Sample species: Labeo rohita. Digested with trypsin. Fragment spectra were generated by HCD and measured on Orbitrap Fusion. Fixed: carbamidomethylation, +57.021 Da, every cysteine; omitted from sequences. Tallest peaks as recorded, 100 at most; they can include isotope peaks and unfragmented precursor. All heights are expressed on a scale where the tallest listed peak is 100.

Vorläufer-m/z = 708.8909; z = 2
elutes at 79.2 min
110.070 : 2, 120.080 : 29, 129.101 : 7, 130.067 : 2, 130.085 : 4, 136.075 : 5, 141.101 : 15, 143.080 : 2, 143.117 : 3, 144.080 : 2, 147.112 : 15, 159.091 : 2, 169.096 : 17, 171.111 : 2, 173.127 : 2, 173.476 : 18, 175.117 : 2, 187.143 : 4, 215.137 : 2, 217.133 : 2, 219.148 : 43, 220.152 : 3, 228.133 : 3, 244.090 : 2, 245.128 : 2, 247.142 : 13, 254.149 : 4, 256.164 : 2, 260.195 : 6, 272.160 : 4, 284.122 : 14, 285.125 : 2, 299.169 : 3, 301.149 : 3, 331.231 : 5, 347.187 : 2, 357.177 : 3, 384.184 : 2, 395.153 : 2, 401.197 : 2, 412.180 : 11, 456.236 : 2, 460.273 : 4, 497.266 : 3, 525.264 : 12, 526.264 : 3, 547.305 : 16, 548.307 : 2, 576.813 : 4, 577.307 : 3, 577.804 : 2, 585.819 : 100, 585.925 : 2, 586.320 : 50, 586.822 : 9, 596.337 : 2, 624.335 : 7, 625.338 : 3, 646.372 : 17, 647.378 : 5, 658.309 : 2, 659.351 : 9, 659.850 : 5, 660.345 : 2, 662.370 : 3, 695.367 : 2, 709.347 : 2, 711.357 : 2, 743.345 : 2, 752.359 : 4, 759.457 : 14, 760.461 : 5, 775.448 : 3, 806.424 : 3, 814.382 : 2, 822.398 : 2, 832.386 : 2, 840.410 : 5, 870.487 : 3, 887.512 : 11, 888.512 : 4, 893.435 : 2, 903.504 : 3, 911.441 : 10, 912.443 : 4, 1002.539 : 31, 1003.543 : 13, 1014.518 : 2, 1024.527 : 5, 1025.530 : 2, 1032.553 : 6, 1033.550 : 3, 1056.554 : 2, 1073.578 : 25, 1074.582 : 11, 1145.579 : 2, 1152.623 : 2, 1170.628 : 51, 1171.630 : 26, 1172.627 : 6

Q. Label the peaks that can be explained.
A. 147.11 -> y1+ | 260.20 -> y2+ | 331.23 -> y3+ | 460.27 -> y4+ | 547.31 -> y5+ | 646.37 -> y6+ | 759.46 -> y7+ | 887.51 -> y8+ | 1002.54 -> y9+ | 1073.58 -> y10+ | 1170.63 -> y11+ | 585.82 -> y11++ | 659.35 -> y12++ | 247.14 -> b2+ | 658.31 -> b6+ | 129.10 -> y1-H2O+ | 130.09 -> y1-NH3+ | 870.49 -> y8-NH3+ | 1056.55 -> y10-NH3+ | 1152.62 -> y11-H2O+ | 576.81 -> y11-H2O++ | 577.31 -> y11-NH3++ | 219.15 -> a2+ | 141.10 -> internal PA-CO | 169.10 -> internal PA | 217.13 -> internal FP-CO | 244.09 -> internal DQ | 245.13 -> internal FP | 284.12 -> internal PAD | 357.18 -> internal DQL | 401.20 -> internal SEAI | 412.18 -> internal PADQ | 525.26 -> internal PADQL | 624.34 -> internal PADQLV | 120.08 -> imm(F) | 220.15 -> a2+ 13C | 285.13 -> internal PAD 13C | 526.26 -> internal PADQL 13C | 548.31 -> y5+ 13C | 577.80 -> y11-NH3++ 13C | 586.32 -> y11++ 13C | 586.82 -> y11++ 13C2 | 625.34 -> internal PADQLV 13C | 647.38 -> y6+ 13C | 659.85 -> y12++ 13C | 760.46 -> y7+ 13C | 888.51 -> y8+ 13C | 1003.54 -> y9+ 13C | 1074.58 -> y10+ 13C | 1171.63 -> y11+ 13C | 1172.63 -> y11+ 13C2

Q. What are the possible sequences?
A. VFPADQLVSEAIK (0.99)